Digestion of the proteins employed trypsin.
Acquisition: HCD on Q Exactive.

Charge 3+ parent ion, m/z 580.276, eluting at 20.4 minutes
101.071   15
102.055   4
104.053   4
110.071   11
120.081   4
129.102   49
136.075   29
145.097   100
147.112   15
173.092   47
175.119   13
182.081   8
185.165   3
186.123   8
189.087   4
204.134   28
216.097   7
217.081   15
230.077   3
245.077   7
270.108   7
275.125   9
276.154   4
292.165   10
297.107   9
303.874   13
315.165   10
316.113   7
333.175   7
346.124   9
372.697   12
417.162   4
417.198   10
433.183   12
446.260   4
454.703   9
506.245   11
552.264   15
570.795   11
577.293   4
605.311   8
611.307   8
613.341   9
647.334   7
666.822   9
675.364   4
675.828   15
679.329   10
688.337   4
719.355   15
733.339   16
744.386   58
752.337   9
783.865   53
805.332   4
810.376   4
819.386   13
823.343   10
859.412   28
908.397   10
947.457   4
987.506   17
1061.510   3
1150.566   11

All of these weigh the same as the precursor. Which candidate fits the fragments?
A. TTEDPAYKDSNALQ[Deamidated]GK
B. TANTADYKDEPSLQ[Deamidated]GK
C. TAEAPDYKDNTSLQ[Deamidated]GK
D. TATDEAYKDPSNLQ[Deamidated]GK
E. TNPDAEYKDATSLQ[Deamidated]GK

TATDEAYKDPSNLQ[Deamidated]GK (D). The matched b and y ions number 6 for A, 7 for B, 8 for C, 16 for D and 6 for E.

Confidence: firm
Peak annotations: 102.06 [immonium E]; 129.10 [y1-H2O]; 136.08 [immonium Y]; 145.10 [a2]; 147.11 [y1]; 173.09 [b2]; 186.12 [y2-H2O]; 189.09 [internal TD-CO]; 204.13 [y2]; 217.08 [internal TD]; 245.08 [internal DE]; 292.17 [internal YK]; 315.17 [y6-H2O++]; 316.11 [internal DEA]; 333.18 [y3]; 346.12 [internal TDE]; 372.70 [y7++]; 417.16 [internal ATDE]; 446.26 [y4]; 611.31 [y11++]; 647.33 [y6]; 666.82 [y12-H2O++]; 675.83 [y12++]; 733.34 [y13++]; 744.39 [y7]; 783.87 [y14++]; 810.38 [y15-H2O++]; 819.39 [y15++]; 859.41 [y8]; 987.51 [y9]; 1150.57 [y10]